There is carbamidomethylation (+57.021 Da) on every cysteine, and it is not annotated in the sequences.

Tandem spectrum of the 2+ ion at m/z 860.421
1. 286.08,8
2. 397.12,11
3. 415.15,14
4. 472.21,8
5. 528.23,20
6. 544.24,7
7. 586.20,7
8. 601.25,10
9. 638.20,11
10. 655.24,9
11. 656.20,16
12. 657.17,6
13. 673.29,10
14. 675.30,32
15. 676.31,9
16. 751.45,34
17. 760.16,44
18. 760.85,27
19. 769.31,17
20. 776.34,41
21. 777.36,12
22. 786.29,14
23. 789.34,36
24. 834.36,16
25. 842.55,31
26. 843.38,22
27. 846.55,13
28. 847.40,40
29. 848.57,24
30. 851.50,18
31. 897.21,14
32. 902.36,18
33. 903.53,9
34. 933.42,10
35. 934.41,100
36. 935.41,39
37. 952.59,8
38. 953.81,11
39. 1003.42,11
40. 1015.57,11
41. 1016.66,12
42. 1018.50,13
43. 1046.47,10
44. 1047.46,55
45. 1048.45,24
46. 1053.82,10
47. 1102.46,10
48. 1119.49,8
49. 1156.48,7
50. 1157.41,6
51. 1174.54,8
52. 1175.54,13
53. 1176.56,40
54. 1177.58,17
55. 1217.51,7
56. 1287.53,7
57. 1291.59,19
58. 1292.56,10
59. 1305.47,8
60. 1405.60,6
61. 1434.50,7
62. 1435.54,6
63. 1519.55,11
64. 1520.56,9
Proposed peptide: SLGGNDELSATFLEMK(+8.01), 0.99
Modified residues: a heavy SILAC label on K16
Chemical formula: C67[13C]6H118N16[15N]2O27S
Explained intensity: 68%
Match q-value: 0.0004
Matched peaks: 286.08 y2, 397.12 y3-H2O, 415.15 y3, 528.23 y4, 544.24 b6, 655.24 b7-H2O, 656.20 b7-NH3, 657.17 b7-NH3 isotope, 673.29 b7, 675.30 y5, 676.31 y5 isotope, 751.45 y14-H2O++, 760.16 y14++, 769.31 b8-NH3, 776.34 y6, 777.36 y6 isotope, 786.29 b8, 847.40 y7, 848.57 y7 isotope, 851.50 precursor-H2O++, 934.41 y8, 935.41 y8 isotope, 1047.46 y9, 1048.45 y9 isotope, 1174.54 b12-H2O, 1175.54 b12-NH3, 1176.56 y10, 1177.58 y10 isotope, 1287.53 b13-H2O, 1291.59 y11, 1292.56 y11 isotope, 1305.47 b13, 1405.60 y12, 1434.50 b14, 1435.54 b14 isotope, 1519.55 y14, 1520.56 y14 isotope

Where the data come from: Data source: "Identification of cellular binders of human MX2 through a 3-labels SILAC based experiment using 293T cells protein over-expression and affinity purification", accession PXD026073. Organism: Homo sapiens. The study searches for cellular proteins that bind the interferon-induced antiviral protein MX2 in human 293T cells. Tagged MX2, MX1, the MX2 R11-13A mutant, GFP or GFP fused to the MX2 amino-terminal domain, or empty vector were over-expressed in cells labelled by 3-plex SILAC, affinity purified, pooled and compared by binding protein ratios. Conditions of this sample: strain: 293T; material: cell lysate; extract: streptavidin affinity purification. enzyme=trypsin. Spectrometer: LTQ Orbitrap Velos. Fragment m/z values are accurate only to about 0.5.